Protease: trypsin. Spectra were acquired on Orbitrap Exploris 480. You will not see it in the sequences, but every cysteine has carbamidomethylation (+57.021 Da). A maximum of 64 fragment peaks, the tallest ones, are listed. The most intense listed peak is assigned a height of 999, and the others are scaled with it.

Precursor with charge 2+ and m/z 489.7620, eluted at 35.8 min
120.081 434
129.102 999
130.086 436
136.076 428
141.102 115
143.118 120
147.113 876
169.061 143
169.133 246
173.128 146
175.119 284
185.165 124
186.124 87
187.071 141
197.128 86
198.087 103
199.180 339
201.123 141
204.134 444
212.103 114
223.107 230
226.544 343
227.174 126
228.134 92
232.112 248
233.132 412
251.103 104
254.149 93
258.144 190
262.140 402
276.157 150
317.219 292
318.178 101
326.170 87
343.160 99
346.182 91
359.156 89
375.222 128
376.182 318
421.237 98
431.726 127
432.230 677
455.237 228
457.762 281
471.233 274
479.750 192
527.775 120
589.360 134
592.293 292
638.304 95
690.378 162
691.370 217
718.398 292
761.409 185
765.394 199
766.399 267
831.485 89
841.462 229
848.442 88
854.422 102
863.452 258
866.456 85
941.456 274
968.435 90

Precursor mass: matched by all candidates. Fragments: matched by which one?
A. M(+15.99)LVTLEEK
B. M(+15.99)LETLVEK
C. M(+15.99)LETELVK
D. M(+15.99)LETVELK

The answer is B.

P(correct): 99%
Assignments:
mz,ion
129.102,y_1-H2O
130.086,y_1-NH3
147.113,y_1
197.128,b_2-CH4SO
233.132,a_2
258.144,y_2-H2O
276.157,y_2
326.170,b_3-CH4SO
375.222,y_3
457.762,parent-CH4SO++
589.360,y_5
718.398,y_6
831.485,y_7
Likely also present: EGLIISYVHHNGK, 3+, precursor 489.60. Ions: b_2 187.071, y_2 204.134, y_3 318.178, y_4 455.237, y_5 592.293, y_8 941.456